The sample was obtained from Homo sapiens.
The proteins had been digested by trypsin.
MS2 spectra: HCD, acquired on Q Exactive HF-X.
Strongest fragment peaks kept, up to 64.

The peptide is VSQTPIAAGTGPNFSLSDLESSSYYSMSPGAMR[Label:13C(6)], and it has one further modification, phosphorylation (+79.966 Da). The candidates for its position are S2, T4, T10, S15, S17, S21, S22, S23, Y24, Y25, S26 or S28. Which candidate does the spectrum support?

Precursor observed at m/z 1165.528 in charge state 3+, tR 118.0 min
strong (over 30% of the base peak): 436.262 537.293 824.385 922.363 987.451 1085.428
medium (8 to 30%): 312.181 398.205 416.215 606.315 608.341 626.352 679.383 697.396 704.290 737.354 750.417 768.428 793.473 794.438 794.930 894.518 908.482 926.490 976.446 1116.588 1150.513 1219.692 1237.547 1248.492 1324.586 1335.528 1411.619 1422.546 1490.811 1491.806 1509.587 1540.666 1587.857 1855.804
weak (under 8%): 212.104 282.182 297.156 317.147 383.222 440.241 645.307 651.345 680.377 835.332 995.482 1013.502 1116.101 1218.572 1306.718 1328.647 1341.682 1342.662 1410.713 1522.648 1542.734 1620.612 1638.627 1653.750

The modification is on S28: VSQTPIAAGTGPNFSLSDLESSSYYSMS[Phospho]PGAMR[Label:13C(6)]. The fragment evidence, y6 at 704.290 and y7 at 835.332, agrees with S28 but not with S26. The evidence from y6 at 704.290, y7 at 835.332 and y8 at 922.363 fits S28 and not Y25. Take y6 at 704.290, y8 at 922.363 and y9 at 1085.428: this evidence fits S28 and not Y24.

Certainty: high, 99%
Fragment matches: [(537.293, "y5"), (987.451, "y9-H3PO4"), (824.385, "y8-H3PO4"), (922.363, "y8"), (1085.428, "y9"), (416.215, "b4"), (1411.619, "y13-H3PO4"), (704.290, "y6"), (1237.547, "y11-H3PO4"), (768.428, "b8"), (1150.513, "y10-H3PO4"), (737.354, "y7-H3PO4"), (606.315, "y6-H3PO4"), (1509.587, "y13"), (1324.586, "y12-H3PO4"), (312.181, "y2"), (1248.492, "y10"), (1335.528, "y11"), (697.396, "b7"), (926.490, "b10"), (1540.666, "y14-H3PO4"), (750.417, "b8-H2O"), (626.352, "b6"), (679.383, "b7-H2O"), (1422.546, "y12"), (608.341, "b6-H2O"), (398.205, "b4-H2O"), (908.482, "b10-H2O"), (1855.804, "y17-H3PO4"), (1341.682, "b14"), (383.222, "y3"), (835.332, "y7"), (440.241, "y4"), (297.156, "b3-H2O"), (1620.612, "y14-H2O"), (317.147, "internal SQT"), (282.182, "internal PIA"), (212.104, "internal PN"), (1410.713, "b15-H2O"), (1653.750, "y15-H3PO4"), (1638.627, "y14")]